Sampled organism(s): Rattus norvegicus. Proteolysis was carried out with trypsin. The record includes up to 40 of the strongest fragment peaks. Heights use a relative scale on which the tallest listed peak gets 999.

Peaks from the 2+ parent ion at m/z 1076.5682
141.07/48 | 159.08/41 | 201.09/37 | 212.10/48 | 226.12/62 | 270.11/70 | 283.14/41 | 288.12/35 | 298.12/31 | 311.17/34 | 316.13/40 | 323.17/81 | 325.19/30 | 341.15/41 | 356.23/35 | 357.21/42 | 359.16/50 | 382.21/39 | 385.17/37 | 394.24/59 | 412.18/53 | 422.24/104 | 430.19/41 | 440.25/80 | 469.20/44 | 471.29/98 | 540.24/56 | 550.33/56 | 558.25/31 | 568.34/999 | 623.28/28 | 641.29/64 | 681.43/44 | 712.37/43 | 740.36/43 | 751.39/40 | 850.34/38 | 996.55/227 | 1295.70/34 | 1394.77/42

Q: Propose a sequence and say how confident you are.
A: GTEAAGATVVEAVPMSLPPQVK (prob. 99%)

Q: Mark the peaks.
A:
| m/z | ion |
|---|---|
| 568.34 | y5 |
| 996.55 | y9 |
| 422.24 | int. PPQV |
| 471.29 | y4 |
| 323.17 | int. PPQ |
| 270.11 | b3-18 |
| 641.29 | b8-18 |
| 226.12 | int. PQ |
| 540.24 | b7-18 |
| 412.18 | b5-18 |
| 359.16 | b4 |
| 141.07 | b2-18 |
| 681.43 | y6 |
| 469.20 | b6-18 |
| 740.36 | b9-18 |
| 357.21 | y3-17 |
| 1394.77 | y13 |
| 341.15 | b4-18 |
| 159.08 | b2 |
| 430.19 | b5 |
| 316.13 | int. PMS |
| 201.09 | int. EA |
| 356.23 | y3-18 |
| 288.12 | b3 |
| 1295.70 | y12 |
| 298.12 | int. PMS-18 |
| 558.25 | b7 |
| 325.19 | int. PQV |

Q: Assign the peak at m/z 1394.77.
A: That's y13 at m/z 1394.77, in other words the last 13 residues (VEAVPMSLPPQVK), charge 1+.

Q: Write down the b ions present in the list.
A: b2, b3, b4, b5 and b7.